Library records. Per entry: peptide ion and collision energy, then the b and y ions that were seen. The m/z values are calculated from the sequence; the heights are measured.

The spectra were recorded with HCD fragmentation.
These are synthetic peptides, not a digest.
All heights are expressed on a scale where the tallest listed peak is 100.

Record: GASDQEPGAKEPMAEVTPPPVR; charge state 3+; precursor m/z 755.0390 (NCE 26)
    175.119|4 (y1)
    216.098|7 (b3)
    283.176|25 (y5(2+))
    331.125|7 (b4)
    333.700|7 (y6(2+))
    371.240|2 (y3)
    459.183|6 (b5)
    468.293|11 (y4)
    565.346|100 (y5)
    588.226|20 (b6)
    597.321|9 (y11(2+))
    649.788|6 (b13(2+))
    666.393|69 (y6)
    685.306|8 (b14(2+))
    725.890|4 (y13(2+))
    749.828|17 (b15(2+))
    765.462|20 (y7)
    789.919|4 (y15(2+))
    799.362|22 (b16(2+))
    838.445|87 (y16(2+))
    849.886|16 (b17(2+))
    894.504|13 (y8)
    902.967|12 (y17(2+))
    965.541|12 (y9)
    966.996|3 (y18(2+))
    1068.026|3 (y20(2+))
    1070.475|12 (b11)
    1193.635|11 (y11)
    1298.568|5 (b13)
    1322.677|5 (y12)
    1369.605|5 (b14)
    1498.648|5 (b15)
    1698.764|3 (b17)

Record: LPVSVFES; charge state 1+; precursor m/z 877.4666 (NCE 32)
    211.144|100 (b2)
    310.213|59 (b3)
    382.161|16 (y3)
    397.245|88 (b4)
    496.313|56 (b5)
    643.381|27 (b6)
    764.383|16 (y7)
    772.424|19 (b7)

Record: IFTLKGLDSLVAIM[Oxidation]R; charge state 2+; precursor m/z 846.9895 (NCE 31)
    175.119|14 (y1)
    261.160|51 (b2)
    322.154|4 (y2)
    362.207|75 (b3)
    435.238|3 (y3)
    475.292|7 (b4)
    506.276|14 (y4)
    603.386|4 (b5)
    605.344|7 (y5)
    609.847|37 (y11(2+))
    660.408|15 (b6)
    666.389|11 (y12(2+))
    716.913|24 (y13(2+))
    718.428|6 (y6)
    773.492|7 (b7)
    790.447|14 (y14(2+))
    805.460|25 (y7)
    888.519|10 (b8)
    920.487|25 (y8)
    1033.571|14 (y9)
    1090.593|100 (y10)
    1218.688|34 (y11)
    1258.741|3 (b12)
    1331.771|11 (y12)
    1371.825|3 (b13)
    1432.819|6 (y13)

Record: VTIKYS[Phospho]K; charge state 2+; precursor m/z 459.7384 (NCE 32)
    147.113|11 (y1)
    201.123|100 (b2)
    314.111|3 (y2)
    442.302|3 (b4)
    477.174|4 (y3)
    605.269|10 (y4)
    605.366|2 (b5)
    718.354|19 (y5)
    819.401|15 (y6)

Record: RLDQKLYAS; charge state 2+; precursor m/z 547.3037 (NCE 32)
    106.050|10 (y1)
    177.087|22 (y2)
    270.192|7 (b2)
    321.190|11 (b5(2+))
    340.150|15 (y3)
    377.732|58 (b6(2+))
    385.219|79 (b3)
    453.234|1 (y4)
    459.264|64 (b7(2+))
    494.782|27 (b8(2+))
    513.278|45 (b4)
    581.329|3 (y5)
    641.373|100 (b5)
    754.457|78 (b6)
    917.520|16 (b7)

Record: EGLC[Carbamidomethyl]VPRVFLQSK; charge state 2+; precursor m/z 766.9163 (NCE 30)
    147.113|24 (y1)
    187.071|17 (b2)
    234.145|72 (y2)
    300.155|15 (b3)
    362.203|17 (y3)
    460.186|22 (b4)
    475.287|13 (y4)
    487.793|7 (y8(2+))
    529.776|4 (b9(2+))
    559.254|9 (b5)
    586.318|3 (b10(2+))
    617.342|20 (y10(2+))
    622.356|7 (y5)
    650.348|3 (b11(2+))
    673.884|14 (y11(2+))
    693.864|2 (b12(2+))
    702.395|35 (y12(2+))
    721.424|9 (y6)
    812.408|8 (b7)
    911.477|10 (b8)
    974.578|100 (y8)
    1058.545|21 (b9)
    1073.647|17 (y9)
    1171.629|38 (b10)
    1233.677|23 (y10)
    1299.688|47 (b11)
    1386.720|15 (b12)

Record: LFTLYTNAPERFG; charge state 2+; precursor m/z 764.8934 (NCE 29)
    223.108|2 (y2)
    261.160|47 (b2)
    362.207|52 (b3)
    379.209|13 (y3)
    475.292|6 (b4)
    508.251|3 (y4)
    527.751|2 (y9(2+))
    605.304|76 (y5)
    634.817|2 (y11(2+))
    638.355|3 (b5)
    676.341|33 (y6)
    739.403|2 (b6)
    790.384|41 (y7)
    891.432|92 (y8)
    924.483|4 (b8)
    1054.495|100 (y9)
    1150.578|2 (b10)
    1167.579|30 (y10)
    1268.627|46 (y11)
    1415.695|3 (y12)

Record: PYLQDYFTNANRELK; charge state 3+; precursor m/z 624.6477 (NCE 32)
    147.113|27 (y1)
    260.197|32 (y2)
    261.123|100 (b2)
    365.714|3 (y6(2+))
    374.207|20 (b3)
    389.239|2 (y3)
    422.735|7 (y7(2+))
    473.259|13 (y8(2+))
    502.266|13 (b4)
    545.341|7 (y4)
    546.793|12 (y9(2+))
    617.293|33 (b5)
    628.325|27 (y10(2+))
    659.383|18 (y5)
    685.839|28 (y11(2+))
    730.421|27 (y6)
    742.352|12 (b12(2+))
    749.868|43 (y12(2+))
    780.356|17 (b6)
    806.410|90 (y13(2+))
    844.464|40 (y7)
    863.415|3 (b14(2+))
    887.942|47 (y14(2+))
    945.511|53 (y8)
    1092.580|25 (y9)
    1255.643|12 (y10)
    1370.670|18 (y11)
    1498.729|3 (y12)

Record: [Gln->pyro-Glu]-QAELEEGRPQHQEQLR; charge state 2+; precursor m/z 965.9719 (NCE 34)
    175.119|56 (y1)
    183.076|2 (b2)
    288.203|8 (y2)
    312.119|19 (b3)
    416.262|31 (y3)
    425.203|25 (b4)
    518.270|14 (y8(2+))
    545.304|10 (y4)
    554.246|14 (b5)
    596.321|7 (y9(2+))
    624.831|92 (y10(2+))
    629.794|7 (b11(2+))
    673.363|18 (y5)
    683.288|2 (b6)
    689.353|59 (y11(2+))
    693.823|8 (b12(2+))
    753.874|4 (y12(2+))
    758.345|21 (b13(2+))
    810.422|67 (y6)
    822.374|28 (b14(2+))
    874.937|3 (y14(2+))
    878.916|13 (b15(2+))
    896.411|43 (b8)
    938.480|6 (y7)
    1035.533|100 (y8)
    1121.522|11 (b10)
    1258.581|15 (b11)
    1386.640|7 (b12)
    1515.682|14 (b13)
    1756.825|9 (b15)

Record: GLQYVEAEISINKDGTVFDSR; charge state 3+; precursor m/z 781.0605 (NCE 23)
    171.113|3 (b2)
    262.151|3 (y2)
    299.171|6 (b3)
    462.235|3 (b4)
    561.303|3 (b5)
    569.778|1 (y10(2+))
    669.836|3 (y12(2+))
    690.346|1 (b6)
    724.362|5 (y6)
    726.378|3 (y13(2+))
    780.899|100 (b14(2+))
    790.899|3 (y14(2+))
    826.418|6 (y15(2+))
    890.939|14 (y16(2+))
    940.473|13 (y17(2+))
    1022.005|19 (y18(2+))
    1086.034|4 (y19(2+))

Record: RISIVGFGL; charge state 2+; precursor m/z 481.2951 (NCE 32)
    132.102|38 (y1)
    189.123|67 (y2)
    270.192|1 (b2)
    285.192|2 (b5(2+))
    313.703|4 (b6(2+))
    336.192|6 (y3)
    357.224|3 (b3)
    393.213|2 (y4)
    470.309|23 (b4)
    492.282|1 (y5)
    569.377|34 (b5)
    626.398|100 (b6)
    773.467|59 (b7)
    830.488|54 (b8)

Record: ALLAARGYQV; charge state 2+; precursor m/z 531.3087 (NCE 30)
    118.086|10 (y1)
    185.128|79 (b2)
    246.145|7 (y2)
    298.213|24 (b3)
    327.208|1 (b7(2+))
    369.250|6 (b4)
    439.248|7 (y8(2+))
    472.769|1 (b9(2+))
    495.790|1 (y9(2+))
    596.388|5 (b6)
    622.331|8 (y5)
    653.409|2 (b7)
    693.368|39 (y6)
    764.405|94 (y7)
    816.473|20 (b8)
    877.489|100 (y8)
    944.531|14 (b9)
    990.573|1 (y9)

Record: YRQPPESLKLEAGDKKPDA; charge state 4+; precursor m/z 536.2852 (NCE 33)
    205.082|2 (y2)
    224.619|11 (b3(2+))
    225.122|2 (y6(3+))
    244.129|1 (y7(3+))
    273.145|17 (b4(2+))
    279.666|6 (y5(2+))
    302.135|32 (y3)
    320.172|16 (b2)
    321.672|8 (b5(2+))
    337.179|2 (y6(2+))
    365.690|10 (y7(2+))
    386.193|8 (b6(2+))
    391.215|2 (y11(3+))
    401.209|25 (y8(2+))
    428.910|2 (y12(3+))
    429.709|5 (b7(2+))
    430.230|11 (y4)
    448.230|100 (b3)
    457.921|17 (y13(3+))
    465.730|2 (y9(2+))
    522.272|14 (y10(2+))
    533.286|3 (y15(3+))
    545.283|5 (b4)
    558.325|9 (y5)
    565.637|10 (y16(3+))
    586.320|22 (y11(2+))
    606.840|5 (b10(2+))
    608.323|2 (y17(3+))
    614.335|5 (b16(3+))
    642.862|8 (y12(2+))
    671.362|9 (b11(2+))
    673.352|2 (y6)
    685.029|2 (b18(3+))
    686.378|18 (y13(2+))
    706.880|2 (b12(2+))
    730.373|6 (y7)
    750.899|9 (y14(2+))
    771.378|11 (b6)
    792.904|3 (b14(2+))
    799.425|10 (y15(2+))
    801.410|6 (y8)
    858.410|5 (b7)
    930.453|3 (y9)
    971.495|6 (b8)
    1043.537|5 (y10)